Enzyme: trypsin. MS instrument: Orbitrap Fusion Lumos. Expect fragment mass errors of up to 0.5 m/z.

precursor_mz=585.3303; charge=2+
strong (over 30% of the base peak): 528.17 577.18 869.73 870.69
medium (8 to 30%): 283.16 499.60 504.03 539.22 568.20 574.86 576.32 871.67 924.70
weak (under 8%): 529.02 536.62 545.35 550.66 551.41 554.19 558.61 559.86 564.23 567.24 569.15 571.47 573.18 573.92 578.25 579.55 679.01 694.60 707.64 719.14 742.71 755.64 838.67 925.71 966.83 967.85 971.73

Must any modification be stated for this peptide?
None to report.

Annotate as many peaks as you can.
y5 at 545.35; y8 at 869.73; y9^2 at 499.60; y10^2 at 528.17; b9 at 966.83; y7-NH3 at 755.64; b3-H2O at 283.16; prec-H2O^2 at 576.32; b9 M+1 at 967.85

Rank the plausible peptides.
1) DGKPVQLVEGK (high)

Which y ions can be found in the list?
y5, y8, y9 and y10.

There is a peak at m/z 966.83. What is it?
m/z 966.83 corresponds to b9, i.e. the first 9 residues (DGKPVQLVE), charge 1+.